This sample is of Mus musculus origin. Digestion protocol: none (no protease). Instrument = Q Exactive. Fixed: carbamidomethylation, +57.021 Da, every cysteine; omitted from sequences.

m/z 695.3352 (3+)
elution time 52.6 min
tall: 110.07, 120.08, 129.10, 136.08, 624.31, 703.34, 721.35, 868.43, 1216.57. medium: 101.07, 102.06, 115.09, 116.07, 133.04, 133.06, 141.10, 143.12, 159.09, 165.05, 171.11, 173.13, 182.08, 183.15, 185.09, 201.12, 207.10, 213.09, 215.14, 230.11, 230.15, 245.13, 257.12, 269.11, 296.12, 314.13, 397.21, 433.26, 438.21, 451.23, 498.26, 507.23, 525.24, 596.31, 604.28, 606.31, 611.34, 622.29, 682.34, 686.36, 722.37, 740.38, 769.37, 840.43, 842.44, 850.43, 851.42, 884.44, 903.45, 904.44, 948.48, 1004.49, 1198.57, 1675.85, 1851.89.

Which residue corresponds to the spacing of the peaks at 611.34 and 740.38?
They sit 129.04 apart, and that matches glutamate (E) (residue mass 129.04).

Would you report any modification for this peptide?
No reportable modification.

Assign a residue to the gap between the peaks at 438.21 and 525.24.
Observed 87.03, residue mass 87.03, matched to serine (S).

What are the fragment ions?
102.06  imm. E
110.07  imm. H
120.08  imm. F
136.08  imm. Y
182.08  y1
185.09  internal-PD-CO
213.09  internal-PD
215.14  internal-IT
230.15  internal-TK
245.13  internal-PF
269.11  y2
296.12  internal-PDT-H2O
314.13  internal-PDT
397.21  y3
438.21  b5
498.26  y4
507.23  b6-H2O
525.24  b6
611.34  y5
624.31  b7
722.37  y6-H2O
740.38  y6
840.43  a9
868.43  b9
903.45  y7
1004.49  y8
1198.57  y10-H2O
1216.57  y10

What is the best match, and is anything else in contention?
GSGHVSVPFPDTYEITKSY
Confidence: very strong, 99%

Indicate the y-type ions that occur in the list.
y1, y2, y3, y4, y5, y6, y7, y8 and y10.

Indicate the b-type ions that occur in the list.
b5, b6, b7 and b9.